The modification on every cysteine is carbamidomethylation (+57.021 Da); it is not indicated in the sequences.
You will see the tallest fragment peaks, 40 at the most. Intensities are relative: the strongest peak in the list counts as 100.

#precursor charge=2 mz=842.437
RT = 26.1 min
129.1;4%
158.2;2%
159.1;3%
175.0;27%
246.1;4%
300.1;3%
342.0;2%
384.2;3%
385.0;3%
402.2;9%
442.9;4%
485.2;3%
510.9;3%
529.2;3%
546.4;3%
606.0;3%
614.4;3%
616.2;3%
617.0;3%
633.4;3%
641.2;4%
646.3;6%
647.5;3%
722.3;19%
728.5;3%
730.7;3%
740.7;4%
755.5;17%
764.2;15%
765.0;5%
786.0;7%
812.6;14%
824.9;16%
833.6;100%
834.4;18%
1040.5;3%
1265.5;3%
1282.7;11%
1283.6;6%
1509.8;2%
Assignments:
m/z 175.0: y1 +R
m/z 402.2: y3 +AR
m/z 616.2: y5 +VD
m/z 529.2: y10^2
m/z 764.2: y14^2
m/z 1282.7: b12
m/z 158.2: y1-17
m/z 384.2: y3-18
m/z 728.5: y6-17
m/z 1265.5: b12-17
m/z 129.1: a1
m/z 485.2: a4
m/z 833.6: prec-18^2
m/z 834.4: prec-17^2
m/z 159.1: imm(W)
m/z 1283.6: b12 13C
Candidates, best first:
* RVWANAGSPEVDARR (prob. 0.90)
Mods: none
Formula: C71H114N26O22
Theoretical neutral mass: 1682.8601 Da
Cleavages seen: 5 of 14
From protein: 3-oxoacyl-[acyl-carrier-protein] synthase 2 (MSMEG_4328, A0R0B5)
Protein's organism: Mycolicibacterium smegmatis
Precursor neutral mass: 1682.859 Da

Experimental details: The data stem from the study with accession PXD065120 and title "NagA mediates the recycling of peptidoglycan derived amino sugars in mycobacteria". Organism of origin: Mycolicibacterium smegmatis. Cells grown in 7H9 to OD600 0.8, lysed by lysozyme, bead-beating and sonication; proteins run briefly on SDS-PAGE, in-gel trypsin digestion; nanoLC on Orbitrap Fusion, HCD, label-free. Experimental condition: material: whole cells; medium: Middlebrook 7H9; time: mid-exponential phase (OD600 0.8); genotype: nagA deletion mutant. Cleaved with trypsin. MS used: Orbitrap Fusion. The fragment scans are low resolution (about ±0.5 m/z).